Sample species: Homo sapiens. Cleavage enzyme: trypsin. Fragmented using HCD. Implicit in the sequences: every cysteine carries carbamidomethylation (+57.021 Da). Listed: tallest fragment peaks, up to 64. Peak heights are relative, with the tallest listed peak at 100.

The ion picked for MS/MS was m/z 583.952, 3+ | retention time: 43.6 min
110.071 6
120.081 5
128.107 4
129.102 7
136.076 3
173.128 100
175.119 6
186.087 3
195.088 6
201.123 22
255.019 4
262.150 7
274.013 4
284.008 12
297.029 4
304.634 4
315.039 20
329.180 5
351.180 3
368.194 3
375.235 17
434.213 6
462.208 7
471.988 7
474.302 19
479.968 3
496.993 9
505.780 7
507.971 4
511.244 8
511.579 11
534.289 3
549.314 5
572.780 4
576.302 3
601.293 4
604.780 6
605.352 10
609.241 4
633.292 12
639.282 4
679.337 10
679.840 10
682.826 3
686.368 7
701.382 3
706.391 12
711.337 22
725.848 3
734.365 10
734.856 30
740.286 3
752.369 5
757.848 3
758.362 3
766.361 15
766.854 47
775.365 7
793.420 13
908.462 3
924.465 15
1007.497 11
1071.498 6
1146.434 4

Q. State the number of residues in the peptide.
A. Length: 16 residues.

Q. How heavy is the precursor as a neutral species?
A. It comes to 1748.834 Da, via (m/z − 1.00728) × 3.

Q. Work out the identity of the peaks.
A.
175.119	y1 +R
262.150	y2 +S
375.235	y3 +L
474.302	y4 +V
706.391	y6 +TM
793.420	y7 +S
924.465	y8 +M
1071.498	y9 +M[+15.9949]
604.780	y10 2+ +H
633.292	y11 2+ +G
682.826	y12 2+ +V
711.337	y13 2+ +G
775.365	y14 2+ +Q
201.123	b2 +SI
329.180	b3 +Q
1007.497	y9-CH4SO
572.780	y10-CH4SO 2+
601.293	y11-CH4SO 2+
679.337	y13-CH4SO 2+
766.361	y14-H2O 2+
766.854	y14-NH3 2+
368.194	b4-H2O
173.128	a2
186.087	int. QG
195.088	int. GH
351.180	int. GVGH
110.071	H immonium
679.840	y13-CH4SO 2+ isotope

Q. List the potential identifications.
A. SIQGVGHM[+15.9949]MSTMVLSR
Posterior probability: 0.95

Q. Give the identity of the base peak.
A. The signal at m/z 173.128 corresponds to a2, namely the first 2 residues (SI), charge 1+, minus CO.

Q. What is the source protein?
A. Inositol 1,4,5-trisphosphate-gated calcium channel ITPR3 (ITPR3, Q14573), residues 916 to 931.